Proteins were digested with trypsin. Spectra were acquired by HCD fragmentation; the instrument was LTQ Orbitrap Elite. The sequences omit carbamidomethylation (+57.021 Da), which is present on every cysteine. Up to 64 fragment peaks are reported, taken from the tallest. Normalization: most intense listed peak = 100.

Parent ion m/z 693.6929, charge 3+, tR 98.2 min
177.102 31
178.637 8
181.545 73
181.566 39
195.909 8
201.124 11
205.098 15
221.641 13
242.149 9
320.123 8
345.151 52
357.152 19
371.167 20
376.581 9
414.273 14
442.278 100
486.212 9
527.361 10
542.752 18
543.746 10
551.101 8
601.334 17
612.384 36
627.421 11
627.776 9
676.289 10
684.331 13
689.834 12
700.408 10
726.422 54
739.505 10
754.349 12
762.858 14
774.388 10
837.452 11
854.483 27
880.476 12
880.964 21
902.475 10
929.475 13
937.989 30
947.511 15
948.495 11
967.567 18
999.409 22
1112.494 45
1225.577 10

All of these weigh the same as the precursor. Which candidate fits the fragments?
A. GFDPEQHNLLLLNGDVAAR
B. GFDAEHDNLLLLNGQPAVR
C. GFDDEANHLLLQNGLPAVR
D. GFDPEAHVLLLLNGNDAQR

Best fit: C
Per candidate, the matched b and y ions number 4 for A, 11 for B, 14 for C and 4 for D.

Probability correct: 99%
Matched peaks:
177.102  a2
205.098  b2
221.641  y4++
242.149  int LQ
320.123  b3
442.278  y4
612.384  y6
726.422  y7
754.349  b14-NH3++
762.858  b14++
837.452  y8-NH3
854.483  y8
880.476  y16++
929.475  y17-NH3++
937.989  y17++
967.567  y9
999.409  b9
1112.494  b10
1225.577  b11